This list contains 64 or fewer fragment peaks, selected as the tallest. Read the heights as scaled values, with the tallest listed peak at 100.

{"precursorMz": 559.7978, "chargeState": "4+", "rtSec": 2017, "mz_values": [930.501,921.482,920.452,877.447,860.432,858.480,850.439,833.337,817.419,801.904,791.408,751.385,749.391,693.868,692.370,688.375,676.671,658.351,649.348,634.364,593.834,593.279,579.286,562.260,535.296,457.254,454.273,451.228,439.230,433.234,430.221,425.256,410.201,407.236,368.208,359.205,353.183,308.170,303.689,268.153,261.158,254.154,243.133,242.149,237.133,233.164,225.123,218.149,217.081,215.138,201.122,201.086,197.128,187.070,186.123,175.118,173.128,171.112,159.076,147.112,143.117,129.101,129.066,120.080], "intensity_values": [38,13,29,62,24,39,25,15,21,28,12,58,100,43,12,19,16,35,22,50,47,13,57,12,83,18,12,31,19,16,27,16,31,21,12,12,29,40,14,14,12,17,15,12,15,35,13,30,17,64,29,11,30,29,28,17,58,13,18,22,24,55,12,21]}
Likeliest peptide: AVHVQVTDAEAGKLESFHVAK - 99%
Modified residues: none
Chemical formula: C99H158N28O31
Bonds covered: 16 of 20
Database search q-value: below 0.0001
Protein: Electron transfer flavoprotein subunit beta (etfb-1, Q9TXI4)
Neutral mass: 2235.162 Da
Residues the ladder does not order: A1-V2, A11-K13, H18-V19
Fragment assignments:
  535.296 b(5)
  215.138 internal LE-CO
  751.385 y(14)++
  129.101 y(1)-H2O
  634.364 b(6)
  593.834 y(11)++
  693.868 y(13)++
  308.170 b(3)
  930.501 y(8)
  658.351 y(12)++
  218.149 y(2)
  201.122 y(5)+++
  187.070 internal DA
  801.904 y(15)++
  186.123 internal GK
  850.439 b(8)
  143.117 a(2)
  649.348 y(12)-H2O++
  147.112 y(1)
  817.419 y(7)
  407.236 b(4)
  120.080 Imm-F
  688.375 y(6)
  439.230 y(12)+++
  159.076 internal DA-CO
  217.081 internal TD
  243.133 internal LE
  237.133 internal VH
  268.153 b(5)++
  171.112 b(2)
  225.123 internal LE-H2O
  921.482 b(9)
  368.208 b(7)++
  359.205 b(7)-H2O++
  454.273 y(4)
  129.066 internal AG
  201.086 internal AE

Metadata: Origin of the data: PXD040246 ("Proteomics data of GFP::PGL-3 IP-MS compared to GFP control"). The sample analysed here came from Caenorhabditis elegans. Recorded for this sample: material: embryos; treatment: heat stress (26 °C); extract: GFP-Trap immunoprecipitation. The peptides come from proteins digested with trypsin. Measured on Orbitrap Exploris 480 (HCD).